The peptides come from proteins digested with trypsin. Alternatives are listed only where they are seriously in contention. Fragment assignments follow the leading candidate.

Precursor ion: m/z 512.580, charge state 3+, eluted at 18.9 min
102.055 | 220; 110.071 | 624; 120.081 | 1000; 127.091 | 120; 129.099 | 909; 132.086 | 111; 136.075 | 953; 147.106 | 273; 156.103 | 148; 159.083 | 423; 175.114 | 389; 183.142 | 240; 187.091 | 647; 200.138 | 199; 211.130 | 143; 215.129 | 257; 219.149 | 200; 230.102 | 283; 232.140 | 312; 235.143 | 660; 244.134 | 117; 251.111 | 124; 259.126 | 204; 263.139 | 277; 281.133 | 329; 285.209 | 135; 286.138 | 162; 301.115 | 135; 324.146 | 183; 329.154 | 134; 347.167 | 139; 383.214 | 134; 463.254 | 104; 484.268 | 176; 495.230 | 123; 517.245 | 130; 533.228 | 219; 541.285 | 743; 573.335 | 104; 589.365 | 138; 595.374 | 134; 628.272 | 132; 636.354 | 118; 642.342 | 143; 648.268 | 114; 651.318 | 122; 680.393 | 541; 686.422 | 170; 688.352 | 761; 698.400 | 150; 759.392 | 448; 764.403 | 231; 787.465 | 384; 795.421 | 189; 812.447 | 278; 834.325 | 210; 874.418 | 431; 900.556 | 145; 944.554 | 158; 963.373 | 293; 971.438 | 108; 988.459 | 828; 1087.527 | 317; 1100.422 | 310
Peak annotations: 110.07 imm(H), 120.08 imm(F), 136.08 imm(Y), 286.14 b3, 301.12 int(NDA), 383.21 y3, 484.27 y4, 541.29 y5, 688.35 y6, 759.39 y7, 874.42 y8, 971.44 y9-NH3, 988.46 y9, 1087.53 y10
Top candidate: ADVYVNDAFGTAHR, 99%
Mods: none | Elemental formula: C67H98N20O22 | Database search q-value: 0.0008 | Neutral mass: 1534.718 Da | Order taken from the database: A1-V3, A12-R14